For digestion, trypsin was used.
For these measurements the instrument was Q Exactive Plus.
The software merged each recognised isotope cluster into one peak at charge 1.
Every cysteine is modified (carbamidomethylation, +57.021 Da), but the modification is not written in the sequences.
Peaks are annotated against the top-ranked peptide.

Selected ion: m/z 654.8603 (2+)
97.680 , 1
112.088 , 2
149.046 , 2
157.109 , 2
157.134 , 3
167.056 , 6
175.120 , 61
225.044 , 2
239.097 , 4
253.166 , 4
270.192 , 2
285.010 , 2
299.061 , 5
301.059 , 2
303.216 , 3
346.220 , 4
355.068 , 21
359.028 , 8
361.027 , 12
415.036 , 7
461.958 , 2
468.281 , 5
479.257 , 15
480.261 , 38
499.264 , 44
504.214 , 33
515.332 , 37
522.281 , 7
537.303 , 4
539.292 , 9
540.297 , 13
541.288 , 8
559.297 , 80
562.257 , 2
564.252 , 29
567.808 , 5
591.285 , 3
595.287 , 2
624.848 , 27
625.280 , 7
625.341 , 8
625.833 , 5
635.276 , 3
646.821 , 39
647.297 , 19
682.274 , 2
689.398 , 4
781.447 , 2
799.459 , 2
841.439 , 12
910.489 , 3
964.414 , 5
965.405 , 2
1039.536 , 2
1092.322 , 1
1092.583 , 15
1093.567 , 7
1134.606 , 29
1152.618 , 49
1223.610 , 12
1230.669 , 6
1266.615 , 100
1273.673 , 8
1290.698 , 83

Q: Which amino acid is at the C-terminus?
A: Arginine (R)

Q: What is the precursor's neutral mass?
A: Result 1307.706 Da; calc: (m/z − 1.00728) × 2.

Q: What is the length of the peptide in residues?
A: The peptide has 10 residues.

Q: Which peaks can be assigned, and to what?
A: {"y1 +R": 175.120, "y3 +HR": 468.281, "y6 +LAE": 781.447, "y7 +E": 910.489, "y8 +E": 1039.536, "b2 +LR": 270.192, "b7": 841.439, "b9 +HR": 1134.606, "b9^2": 567.808, "y1-H2O": 157.109, "b2-NH3": 253.166, "b9-NH3^2": 559.297, "imm. R-NH3": 112.088}

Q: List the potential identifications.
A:
#1 LREELAEHRR | 99%

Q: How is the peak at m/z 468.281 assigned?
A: m/z 468.281 is assigned as y3, that is, the last 3 residues (HRR), charge 1+.